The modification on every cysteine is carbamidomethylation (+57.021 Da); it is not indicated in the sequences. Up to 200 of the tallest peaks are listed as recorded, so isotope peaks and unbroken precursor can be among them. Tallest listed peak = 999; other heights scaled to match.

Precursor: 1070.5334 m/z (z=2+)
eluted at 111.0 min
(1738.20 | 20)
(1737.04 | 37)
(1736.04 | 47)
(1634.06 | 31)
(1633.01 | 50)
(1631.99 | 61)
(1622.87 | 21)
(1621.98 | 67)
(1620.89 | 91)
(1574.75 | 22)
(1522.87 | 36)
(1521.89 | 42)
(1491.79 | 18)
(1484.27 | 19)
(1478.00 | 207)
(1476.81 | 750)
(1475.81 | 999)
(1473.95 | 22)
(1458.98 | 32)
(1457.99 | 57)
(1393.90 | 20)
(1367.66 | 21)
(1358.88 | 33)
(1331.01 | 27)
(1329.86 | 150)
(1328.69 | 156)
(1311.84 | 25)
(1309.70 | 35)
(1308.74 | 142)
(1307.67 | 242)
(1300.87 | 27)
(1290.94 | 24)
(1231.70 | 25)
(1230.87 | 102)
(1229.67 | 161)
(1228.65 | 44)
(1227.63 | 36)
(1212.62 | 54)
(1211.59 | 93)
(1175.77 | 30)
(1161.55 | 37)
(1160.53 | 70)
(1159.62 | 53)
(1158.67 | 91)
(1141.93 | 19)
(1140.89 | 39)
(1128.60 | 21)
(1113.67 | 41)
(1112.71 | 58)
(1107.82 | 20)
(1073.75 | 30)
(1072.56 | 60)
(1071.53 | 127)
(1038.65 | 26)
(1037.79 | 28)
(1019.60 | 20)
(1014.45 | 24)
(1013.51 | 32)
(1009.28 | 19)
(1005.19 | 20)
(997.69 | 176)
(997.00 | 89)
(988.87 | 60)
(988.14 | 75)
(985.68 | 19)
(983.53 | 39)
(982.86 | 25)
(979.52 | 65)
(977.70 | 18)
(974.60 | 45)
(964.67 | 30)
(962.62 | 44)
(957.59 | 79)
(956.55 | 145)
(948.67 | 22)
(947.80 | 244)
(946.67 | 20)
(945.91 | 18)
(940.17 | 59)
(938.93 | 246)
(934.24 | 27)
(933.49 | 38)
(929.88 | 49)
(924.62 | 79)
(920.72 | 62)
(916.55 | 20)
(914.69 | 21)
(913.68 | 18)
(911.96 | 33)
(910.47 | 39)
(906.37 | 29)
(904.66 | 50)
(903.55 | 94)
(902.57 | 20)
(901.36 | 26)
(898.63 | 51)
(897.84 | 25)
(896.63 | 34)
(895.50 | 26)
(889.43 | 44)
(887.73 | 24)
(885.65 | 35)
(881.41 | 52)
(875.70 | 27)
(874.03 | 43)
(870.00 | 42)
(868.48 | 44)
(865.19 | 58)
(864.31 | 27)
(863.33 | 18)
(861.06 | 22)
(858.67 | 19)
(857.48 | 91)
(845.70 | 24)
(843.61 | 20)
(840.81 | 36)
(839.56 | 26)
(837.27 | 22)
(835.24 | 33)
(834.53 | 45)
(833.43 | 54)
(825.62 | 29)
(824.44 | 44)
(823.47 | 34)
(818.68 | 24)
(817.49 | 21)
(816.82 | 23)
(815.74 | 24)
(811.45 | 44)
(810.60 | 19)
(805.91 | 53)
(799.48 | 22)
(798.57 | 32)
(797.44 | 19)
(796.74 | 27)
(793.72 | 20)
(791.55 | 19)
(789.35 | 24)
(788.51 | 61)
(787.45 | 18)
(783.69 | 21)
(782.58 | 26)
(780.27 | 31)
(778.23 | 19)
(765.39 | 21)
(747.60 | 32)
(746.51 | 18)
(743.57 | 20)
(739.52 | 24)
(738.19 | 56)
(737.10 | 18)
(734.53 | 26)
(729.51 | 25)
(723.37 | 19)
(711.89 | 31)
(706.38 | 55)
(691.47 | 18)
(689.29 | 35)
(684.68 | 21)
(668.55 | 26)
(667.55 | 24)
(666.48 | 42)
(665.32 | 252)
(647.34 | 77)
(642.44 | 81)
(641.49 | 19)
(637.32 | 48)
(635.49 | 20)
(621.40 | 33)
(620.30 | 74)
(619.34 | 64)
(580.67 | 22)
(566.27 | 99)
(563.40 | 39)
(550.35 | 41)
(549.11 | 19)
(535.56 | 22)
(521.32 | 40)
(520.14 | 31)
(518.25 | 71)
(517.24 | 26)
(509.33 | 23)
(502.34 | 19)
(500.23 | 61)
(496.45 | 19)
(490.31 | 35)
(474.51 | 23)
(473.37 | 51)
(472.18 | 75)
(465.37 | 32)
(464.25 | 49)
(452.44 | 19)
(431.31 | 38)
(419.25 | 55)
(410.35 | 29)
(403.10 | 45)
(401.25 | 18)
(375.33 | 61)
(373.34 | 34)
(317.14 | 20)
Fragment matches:
ion	m/z
y6	619.34
y12	1307.67
y14 +PA	1475.81
y15 +V	1574.75
b4	509.33
b5 +G	566.27
b6 +V	665.32
b8 +PA	833.43
b14	1521.89
b15 +V	1620.89
b18^2 +DSA	947.80
b6-H2O	647.34
a6	637.32
y19^2 or b19^2	997.00
b6+i	666.48
y12+i	1308.74
y14+i	1476.81
b14+i	1522.87
b15+i	1621.98
Best hit: FDFVGVPAPFTKSQVDSAVE
Match probability: 99%
Could also be: n/a
Elemental formula: C99H146N22O31; Monoisotopic mass: 2139.0524 Da; Precursor error: -0.1 ppm; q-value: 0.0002; Observed mass: 2139.052 Da; Order taken from the database: F1-V4, P7-A8, P9-Q14, D16-A18, V19-E20

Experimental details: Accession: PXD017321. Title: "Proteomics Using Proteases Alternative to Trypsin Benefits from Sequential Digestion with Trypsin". The sample is from Schizosaccharomyces pombe OY26. Experimental condition: strain: oy26; material: whole cell lysate; extract: in-gel digest with GluC. Enzyme used for proteolysis: Glu-C. MS/MS on LTQ Orbitrap Elite, fragmentation by CID. MS2 resolution: low (0.5 m/z tolerance).